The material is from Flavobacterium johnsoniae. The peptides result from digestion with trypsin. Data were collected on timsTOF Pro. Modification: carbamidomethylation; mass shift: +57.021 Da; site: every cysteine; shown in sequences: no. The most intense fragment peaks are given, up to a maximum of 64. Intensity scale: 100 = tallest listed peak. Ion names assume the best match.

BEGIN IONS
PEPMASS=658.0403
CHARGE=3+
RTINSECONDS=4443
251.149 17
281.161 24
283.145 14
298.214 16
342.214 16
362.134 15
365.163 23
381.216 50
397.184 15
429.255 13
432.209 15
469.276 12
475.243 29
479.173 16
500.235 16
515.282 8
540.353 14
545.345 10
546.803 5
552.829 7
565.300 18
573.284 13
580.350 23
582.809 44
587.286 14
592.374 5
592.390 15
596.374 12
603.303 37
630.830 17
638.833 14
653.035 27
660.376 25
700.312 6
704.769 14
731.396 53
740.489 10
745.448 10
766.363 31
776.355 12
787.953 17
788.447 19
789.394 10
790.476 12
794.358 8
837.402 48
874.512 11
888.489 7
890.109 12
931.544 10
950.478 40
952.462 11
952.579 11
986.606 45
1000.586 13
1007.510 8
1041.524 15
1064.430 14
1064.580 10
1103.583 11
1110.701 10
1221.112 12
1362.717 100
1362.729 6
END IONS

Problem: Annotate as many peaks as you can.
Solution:
y3 475.243
y4 603.303
y5 766.363
y6 837.402
y7 950.478
y9++ 582.809
y11 1362.717
y12++ 731.396
y13++ 787.953
b3-H2O 281.161
b4-NH3 381.216
b6-H2O 592.374
b8-H2O 790.476
int. ILA 298.214

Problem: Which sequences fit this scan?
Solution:
* QVAVLVPTTILAYQHYR | 99%

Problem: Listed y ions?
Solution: y3, y4, y5, y6, y7, y9, y11, y12 and y13.

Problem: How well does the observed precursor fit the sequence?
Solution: Error in ppm: +2.5 (calculated m/z 658.0387).